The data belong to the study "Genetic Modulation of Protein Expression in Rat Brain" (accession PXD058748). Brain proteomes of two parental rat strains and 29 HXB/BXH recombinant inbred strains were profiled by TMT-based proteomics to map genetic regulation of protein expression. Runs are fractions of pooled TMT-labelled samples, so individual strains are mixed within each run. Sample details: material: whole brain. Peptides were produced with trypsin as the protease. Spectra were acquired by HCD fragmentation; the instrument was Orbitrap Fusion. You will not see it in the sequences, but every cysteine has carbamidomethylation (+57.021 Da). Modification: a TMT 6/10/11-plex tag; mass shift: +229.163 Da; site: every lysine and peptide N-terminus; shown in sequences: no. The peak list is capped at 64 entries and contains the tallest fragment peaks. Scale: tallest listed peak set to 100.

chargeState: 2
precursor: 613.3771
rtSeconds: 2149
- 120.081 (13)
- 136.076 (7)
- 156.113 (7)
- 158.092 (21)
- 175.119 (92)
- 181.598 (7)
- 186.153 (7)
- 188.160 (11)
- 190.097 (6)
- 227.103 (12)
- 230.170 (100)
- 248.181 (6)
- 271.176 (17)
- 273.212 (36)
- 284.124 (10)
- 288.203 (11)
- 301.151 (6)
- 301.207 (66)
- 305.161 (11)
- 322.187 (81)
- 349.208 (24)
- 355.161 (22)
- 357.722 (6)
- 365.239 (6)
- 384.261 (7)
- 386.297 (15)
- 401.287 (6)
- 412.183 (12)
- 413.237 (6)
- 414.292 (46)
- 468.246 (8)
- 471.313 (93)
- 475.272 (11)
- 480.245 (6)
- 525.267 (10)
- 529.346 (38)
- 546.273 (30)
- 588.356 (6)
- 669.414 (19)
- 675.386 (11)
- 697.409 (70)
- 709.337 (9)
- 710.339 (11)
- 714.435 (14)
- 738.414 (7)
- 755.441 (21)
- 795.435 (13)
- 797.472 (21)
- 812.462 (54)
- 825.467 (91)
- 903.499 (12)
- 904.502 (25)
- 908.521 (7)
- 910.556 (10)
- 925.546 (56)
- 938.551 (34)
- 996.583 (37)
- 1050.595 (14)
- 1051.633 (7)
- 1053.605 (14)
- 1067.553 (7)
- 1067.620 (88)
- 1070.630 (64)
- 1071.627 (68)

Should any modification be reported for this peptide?
No, none to report.

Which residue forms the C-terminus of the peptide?
Arginine, R.

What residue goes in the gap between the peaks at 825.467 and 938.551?
Taking the difference yields 113.084, in agreement with leucine or isoleucine (L/I), residue mass 113.084.

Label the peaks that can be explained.
175.12,y1 +R
288.20,y2 +L
401.29,y3 +L
529.35,y4 +Q
755.44,y6 +PE
812.46,y7 +G
925.55,y8 +L
301.21,b1 +A
414.29,b2 +L
471.31,b3 +G
697.41,b5 +PE
825.47,b6 +Q
938.55,b7 +L
1051.63,b8 +L
158.09,y1-17
271.18,y2-17
384.26,y3-17
738.41,y6-17
795.44,y7-17
908.52,y8-17
273.21,a1
386.30,a2
669.41,a5
797.47,a6
910.56,a7
227.10,int(PE)
284.12,int(GPE)
355.16,int(PEQ)
412.18,int(GPEQ)
468.25,int(PEQL)
230.17,cleaved tag

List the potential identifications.
ALGPEQLLR
Probability: 0.99

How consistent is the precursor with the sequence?
m/z (calc) = 613.3769; error = +0.3 ppm.

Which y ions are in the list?
y1, y2, y3, y4, y6, y7 and y8.

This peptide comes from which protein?
Guanine nucleotide-binding protein-like 1 (Gnl1, Q6MG06), residues 284 to 292.

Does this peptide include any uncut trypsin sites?
Zero missed sites.